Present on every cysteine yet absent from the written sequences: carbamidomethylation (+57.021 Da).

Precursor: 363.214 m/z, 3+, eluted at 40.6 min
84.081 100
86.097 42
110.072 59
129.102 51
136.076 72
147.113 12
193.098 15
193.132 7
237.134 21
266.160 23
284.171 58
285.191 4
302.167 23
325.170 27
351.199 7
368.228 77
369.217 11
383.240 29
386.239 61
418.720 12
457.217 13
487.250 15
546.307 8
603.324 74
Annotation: 147.113 -> y1 +K; 284.171 -> y2 +H; 383.240 -> y3 +V; 546.307 -> y4 +Y; 603.324 -> y5 +G; 302.167 -> y5 2+; 285.191 -> b3 +KGV; 386.239 -> b4 +T; 129.102 -> y1-H2O; 266.160 -> y2-H2O; 368.228 -> b4-H2O; 369.217 -> b4-NH3; 237.134 -> internal VH; 457.217 -> internal GYVH; 84.081 -> Imm-K-NH3; 110.072 -> Imm-H; 136.076 -> Imm-Y
Call: KGVTVGYVHK
Posterior probability: 99%
Formula: C50H82N14O13 | Monoisotopic mass: 1086.6186 Da | Bonds covered: 7 of 9 | Observed mass: 1086.620 Da | Order taken from the database: K1-V3

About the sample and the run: This sample is of Pseudomonas putida KT2440 origin. Recorded for this sample: strain: PaW85 (KT2440 isogenic); material: whole cells; genotype: wild type; medium: M9 glucose + casamino acids; time: mid-log phase. The enzyme used for digestion was trypsin. Instrument: LTQ Orbitrap XL.